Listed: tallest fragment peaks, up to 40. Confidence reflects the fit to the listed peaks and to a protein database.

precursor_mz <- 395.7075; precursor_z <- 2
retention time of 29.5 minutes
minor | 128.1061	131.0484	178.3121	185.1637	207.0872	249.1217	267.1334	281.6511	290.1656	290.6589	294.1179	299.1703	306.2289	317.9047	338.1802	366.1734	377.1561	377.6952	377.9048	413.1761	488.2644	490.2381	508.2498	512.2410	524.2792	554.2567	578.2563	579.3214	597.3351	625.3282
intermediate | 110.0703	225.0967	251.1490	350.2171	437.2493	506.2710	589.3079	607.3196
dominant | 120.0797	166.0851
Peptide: VLHSSTF (good)
PTMs: none; Formula: C36H55N9O11; Observed mass: 789.400 Da; Specificity: one end was not made by the enzyme
Ion assignments: 166.09 [y1], 267.13 [y2], 578.26 [y5], 350.22 [b3], 437.25 [b4], 524.28 [b5], 625.33 [b6], 249.12 [y2-H2O], 506.27 [b5-H2O], 607.32 [b6-H2O], 185.16 [a2], 597.34 [a6], 207.09 [internal HS-H2O], 225.10 [internal HS], 251.15 [internal LH], 338.18 [internal LHS], 413.18 [internal HSST], 110.07 [imm. H], 120.08 [imm. F]

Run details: Organisms in this study: Yarrowia lipolytica and Rhodotorula toruloides. Experimental condition: strain: IFO0880; material: cells; method: label-free data-dependent acquisition, Orbitrap Fusion Lumos. Cleavage enzyme: trypsin. The fragmentation method was HCD.